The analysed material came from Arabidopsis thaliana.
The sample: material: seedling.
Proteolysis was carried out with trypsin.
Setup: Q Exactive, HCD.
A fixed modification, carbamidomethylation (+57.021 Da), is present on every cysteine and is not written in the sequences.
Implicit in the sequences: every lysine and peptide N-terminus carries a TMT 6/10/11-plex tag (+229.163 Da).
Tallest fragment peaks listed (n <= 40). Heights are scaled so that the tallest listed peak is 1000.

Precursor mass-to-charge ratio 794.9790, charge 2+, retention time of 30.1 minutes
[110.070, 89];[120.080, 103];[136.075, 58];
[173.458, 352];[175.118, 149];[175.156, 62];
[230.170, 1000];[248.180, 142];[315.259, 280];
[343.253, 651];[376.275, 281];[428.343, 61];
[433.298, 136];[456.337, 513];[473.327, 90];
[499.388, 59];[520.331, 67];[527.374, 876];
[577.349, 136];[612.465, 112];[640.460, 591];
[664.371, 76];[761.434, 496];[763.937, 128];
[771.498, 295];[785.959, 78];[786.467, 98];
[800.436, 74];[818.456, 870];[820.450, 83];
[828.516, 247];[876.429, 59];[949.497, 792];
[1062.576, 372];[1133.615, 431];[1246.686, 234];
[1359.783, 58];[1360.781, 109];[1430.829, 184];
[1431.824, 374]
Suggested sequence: LLAIMGPSGSGK, 25%; else LLALMGPSGSGK, 25%; else ILALMGPSGSGK, 25%; else ILAIMGPSGSGK, 25%
I/L variants: identical fragment masses.
Measured neutral mass: 1587.943 Da
Annotation for the first candidate: {"whole tag": 230.170, "b3": 527.374, "y7": 818.456, "y8": 949.497, "b1": 343.253, "b4": 640.460, "b2": 456.337, "y6": 761.434, "y10": 1133.615, "y9": 1062.576, "b5": 771.498, "y1": 376.275, "a1": 315.259, "b6": 828.516, "y2": 433.298, "y4": 577.349, "a4": 612.465, "p-NH3 2+": 786.467, "y7-H2O": 800.436, "y3": 520.331, "a2": 428.343}